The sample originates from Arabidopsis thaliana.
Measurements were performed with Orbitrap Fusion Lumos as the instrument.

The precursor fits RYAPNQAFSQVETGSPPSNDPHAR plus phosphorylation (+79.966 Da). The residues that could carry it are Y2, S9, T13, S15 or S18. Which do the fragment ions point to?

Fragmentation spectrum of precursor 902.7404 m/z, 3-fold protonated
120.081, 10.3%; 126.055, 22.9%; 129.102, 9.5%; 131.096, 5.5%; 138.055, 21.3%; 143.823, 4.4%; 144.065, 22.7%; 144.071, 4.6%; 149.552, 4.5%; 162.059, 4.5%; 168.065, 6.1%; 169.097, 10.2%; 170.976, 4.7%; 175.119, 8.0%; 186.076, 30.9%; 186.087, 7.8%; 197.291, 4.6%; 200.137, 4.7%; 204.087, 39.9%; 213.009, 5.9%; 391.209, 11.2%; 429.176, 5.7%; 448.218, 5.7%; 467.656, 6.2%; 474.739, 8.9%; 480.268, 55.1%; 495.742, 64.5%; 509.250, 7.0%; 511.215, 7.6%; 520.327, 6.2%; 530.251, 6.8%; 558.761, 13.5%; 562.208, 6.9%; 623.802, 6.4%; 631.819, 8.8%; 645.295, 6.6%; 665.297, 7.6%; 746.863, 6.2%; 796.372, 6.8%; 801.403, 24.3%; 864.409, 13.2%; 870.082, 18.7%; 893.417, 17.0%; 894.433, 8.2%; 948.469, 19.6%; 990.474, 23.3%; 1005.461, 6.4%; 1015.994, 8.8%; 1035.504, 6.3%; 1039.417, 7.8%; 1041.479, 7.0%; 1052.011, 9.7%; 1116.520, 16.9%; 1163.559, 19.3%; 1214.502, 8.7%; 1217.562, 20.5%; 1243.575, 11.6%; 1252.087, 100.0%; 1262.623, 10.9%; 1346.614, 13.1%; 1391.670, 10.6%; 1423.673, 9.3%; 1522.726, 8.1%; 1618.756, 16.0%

RYAPNQAFSQVETGS[+79.9663]PPSNDPHAR, modified at S15. The observation of b13++ at 746.863 and y11 at 1214.502 is consistent with S15 and inconsistent with T13. y9++ at 495.742, y7 at 796.372 and y8 at 893.417 can be explained by S15 but not by S18. Checked against b10 at 1163.559, b11 at 1262.623 and b12 at 1391.670: S15 fits, no fit for S9.

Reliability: 99%
Peaks accounted for: 495.74 = y9++ | 480.27 = y4 | 801.40 = b7 | 990.47 = y9 | 1217.56 = y12-H3PO4 | 948.47 = b8 | 1163.56 = b10 | 870.08 = p-H3PO4+++ | 893.42 = y8 | 1116.52 = y11-H3PO4 | 1618.76 = b15-H3PO4 | 558.76 = y11-H3PO4++ | 1346.61 = y13-H3PO4 | 391.21 = b3 | 1262.62 = b11 | 1391.67 = b12 | 120.08 = F immonium | 169.10 = internal AP | 474.74 = b8++ | 631.82 = b11++ | 1214.50 = y11 | 894.43 = y8 13C | 175.12 = y1 | 511.22 = internal PPSND | 509.25 = b9-H2O++ | 796.37 = y7 | 530.25 = y10-H3PO4++ | 645.30 = internal PNQAFS | 1035.50 = b9 | 746.86 = b13++